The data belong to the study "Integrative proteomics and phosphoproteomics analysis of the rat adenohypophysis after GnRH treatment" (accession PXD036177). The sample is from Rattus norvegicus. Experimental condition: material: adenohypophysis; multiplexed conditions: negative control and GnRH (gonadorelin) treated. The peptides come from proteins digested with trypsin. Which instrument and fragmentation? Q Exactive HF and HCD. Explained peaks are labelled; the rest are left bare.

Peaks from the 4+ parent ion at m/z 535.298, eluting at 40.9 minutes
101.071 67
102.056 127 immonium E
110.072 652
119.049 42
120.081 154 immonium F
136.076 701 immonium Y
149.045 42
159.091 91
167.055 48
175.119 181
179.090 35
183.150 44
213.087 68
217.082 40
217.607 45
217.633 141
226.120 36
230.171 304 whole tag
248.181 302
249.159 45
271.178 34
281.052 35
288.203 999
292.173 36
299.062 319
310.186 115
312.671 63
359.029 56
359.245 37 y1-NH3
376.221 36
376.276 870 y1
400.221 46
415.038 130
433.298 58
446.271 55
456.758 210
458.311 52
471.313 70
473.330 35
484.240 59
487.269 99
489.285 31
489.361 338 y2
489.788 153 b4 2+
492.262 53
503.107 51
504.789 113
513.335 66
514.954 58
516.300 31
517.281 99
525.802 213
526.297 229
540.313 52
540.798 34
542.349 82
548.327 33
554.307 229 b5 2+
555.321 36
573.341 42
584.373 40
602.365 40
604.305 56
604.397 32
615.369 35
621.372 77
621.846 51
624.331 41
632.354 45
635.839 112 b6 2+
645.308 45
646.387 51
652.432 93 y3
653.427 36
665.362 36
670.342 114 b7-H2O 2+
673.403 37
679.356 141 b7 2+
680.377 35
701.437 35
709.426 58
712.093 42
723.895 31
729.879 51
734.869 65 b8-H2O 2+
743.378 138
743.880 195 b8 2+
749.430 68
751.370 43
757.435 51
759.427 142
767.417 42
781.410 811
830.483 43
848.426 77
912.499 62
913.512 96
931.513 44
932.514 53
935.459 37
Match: (tmt)-K(tmt)FEDEYSEYLK(tmt) [high]
PTMs: a TMT 6/10/11-plex tag on the N-terminus, a TMT 6/10/11-plex tag on K1 and a TMT 6/10/11-plex tag on K11; Calculated monoisotopic mass: 2137.1552 Da; Explained intensity: 31%; Bonds covered: 7 of 10; Taxon: Rattus norvegicus; Precursor neutral mass: 2137.163 Da; Residues whose order the peaks leave open: K1-D4